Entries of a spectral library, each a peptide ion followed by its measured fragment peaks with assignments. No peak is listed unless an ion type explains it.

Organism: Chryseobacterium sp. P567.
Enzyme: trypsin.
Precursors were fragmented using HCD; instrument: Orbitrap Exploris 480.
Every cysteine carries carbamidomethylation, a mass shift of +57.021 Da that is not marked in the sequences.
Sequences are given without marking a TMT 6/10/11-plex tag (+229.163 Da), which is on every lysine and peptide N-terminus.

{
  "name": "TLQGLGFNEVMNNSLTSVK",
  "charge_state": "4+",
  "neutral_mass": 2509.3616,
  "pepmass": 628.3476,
  "peak_list": [[120.081, 87, "imm. F"], [161.092, 6, "internal-TS-CO"], [177.102, 14, "internal-GF-CO"], [189.087, 6, "internal-TS"], [201.123, 4, "internal-SL"], [205.097, 5, "internal-GF"], [216.098, 5, "internal-NE-CO"], [226.082, 8, "internal-NE-H2O"], [229.093, 9, "internal-NN"], [229.118, 4, "internal-EV"], [230.170, 23, "cleaved tag"], [244.093, 21, "internal-NE"], [246.090, 8, "internal-MN"], [262.119, 7, "internal-FN"], [272.686, 3, "y3-H2O 2+"], [298.115, 8, "internal-NNS-H2O"], [316.126, 6, "internal-NNS"], [319.140, 7, "internal-GFN"], [331.218, 11, "b1"], [343.161, 10, "internal-NEV"], [360.133, 4, "internal-MNN"], [376.276, 97, "y1"], [391.162, 4, "internal-FNE"], [416.308, 3, "a2"], [444.302, 18, "b2"], [447.165, 5, "internal-MNNS"], [448.183, 6, "internal-GFNE"], [475.344, 49, "y2"], [544.368, 5, "a3"], [562.376, 70, "y3"], [572.361, 29, "b3"], [645.418, 5, "y4-H2O"], [663.424, 100, "y4"], [714.471, 15, "a5"], [742.466, 50, "b5"], [758.494, 6, "y5-H2O"], [776.508, 15, "y5"], [782.462, 4, "b6-NH3"], [799.487, 76, "b6"], [845.527, 5, "y6-H2O"], [863.540, 8, "y6"], [918.561, 7, "a7"], [946.555, 25, "b7"], [977.585, 4, "y7"], [1060.599, 8, "b8"], [1091.626, 4, "y8"], [1189.641, 17, "b9"], [1222.665, 4, "y9"], [1288.709, 10, "b10"], [1419.747, 4, "b11"]]
}
Certainty: 99%

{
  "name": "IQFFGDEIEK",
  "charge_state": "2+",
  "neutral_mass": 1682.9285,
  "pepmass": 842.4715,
  "peak_list": [[120.081, 7, "imm. F"], [230.170, 100, "cleaved tag"], [248.139, 2, "internal-QF-CO"], [276.134, 2, "internal-QF"], [315.259, 28, "a1"], [320.124, 2, "internal-FGD"], [343.254, 44, "b1"], [376.276, 38, "y1"], [443.318, 6, "a2"], [449.165, 2, "internal-FGDE"], [471.313, 43, "b2"], [487.307, 2, "y2-H2O"], [505.318, 20, "y2"], [590.386, 12, "a3"], [618.385, 25, "b3"], [729.436, 5, "y4-H2O"], [737.454, 7, "a4"], [747.445, 29, "y4"], [765.450, 15, "b4"], [822.470, 5, "b5"], [833.466, 9, "prec-H2O 2+"], [845.438, 1, "y5-NH3"], [862.470, 6, "y5"], [901.479, 1, "y6-H2O"], [919.492, 26, "y6"], [937.497, 33, "b6"], [1179.624, 10, "b8"], [1195.614, 1, "y8-H2O"], [1213.630, 22, "y8"], [1280.665, 2, "a9"], [1308.666, 13, "b9"], [1323.678, 5, "y9-H2O"], [1324.663, 11, "y9-NH3"], [1341.687, 21, "y9"]]
}
Certainty: 99%

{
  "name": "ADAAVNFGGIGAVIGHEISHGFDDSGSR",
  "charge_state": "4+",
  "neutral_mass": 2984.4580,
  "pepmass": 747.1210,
  "peak_list": [[110.071, 14, "imm. H"], [120.081, 94, "imm. F"], [143.118, 10, "internal-AV-CO"], [167.093, 3, "internal-GH-CO"], [171.113, 5, "internal-AV"], [175.119, 5, "y1"], [195.088, 8, "internal-GH"], [205.097, 6, "internal-FG"], [214.119, 8, "internal-VN"], [228.134, 16, "internal-GGI"], [230.170, 4, "cleaved tag"], [234.124, 9, "internal-NF-CO"], [242.150, 3, "internal-AAV"], [262.119, 16, "internal-NF"], [267.109, 5, "internal-HE"], [285.155, 6, "internal-AVN"], [299.171, 4, "internal-GIGA"], [308.171, 3, "internal-IGH"], [319.140, 5, "internal-NFG"], [324.130, 11, "internal-GHE"], [356.193, 4, "internal-AAVN"], [376.162, 4, "internal-NFGG"], [406.204, 38, "y4"], [416.234, 11, "b2"], [437.212, 9, "internal-IGHE"], [487.271, 22, "b3"], [489.208, 3, "y9 2+"], [521.231, 18, "y5"], [530.313, 7, "a4"], [558.308, 100, "b4"], [629.382, 5, "a5"], [636.259, 7, "y6"], [653.788, 4, "y12 2+"], [657.376, 65, "b5"], [722.315, 13, "y13 2+"], [743.424, 5, "a6"], [750.826, 30, "y14 2+"], [771.419, 85, "b6"], [783.326, 7, "y7"], [798.362, 3, "y15-H2O 2+"], [807.367, 26, "y15 2+"], [840.347, 29, "y8"], [856.902, 13, "y16 2+"], [890.491, 3, "a7"], [892.415, 6, "y17 2+"], [892.922, 8, "y17 2+ M+1"], [912.424, 3, "y18-NH3 2+"], [918.487, 8, "b7"], [920.931, 44, "y18 2+"], [975.509, 9, "b8"], [1004.542, 3, "a9"], [1005.983, 9, "y20 2+"], [1015.503, 12, "b9-NH3"], [1032.530, 40, "b9"], [1034.496, 15, "y21 2+"], [1046.430, 3, "y10-H2O"], [1064.438, 34, "y10"], [1108.028, 5, "y22 2+"], [1177.521, 21, "y11"], [1288.555, 3, "y12-H2O"], [1306.566, 16, "y12"], [1443.624, 8, "y13"], [1500.645, 19, "y14"], [1613.727, 6, "y15"]]
}
Certainty: 99%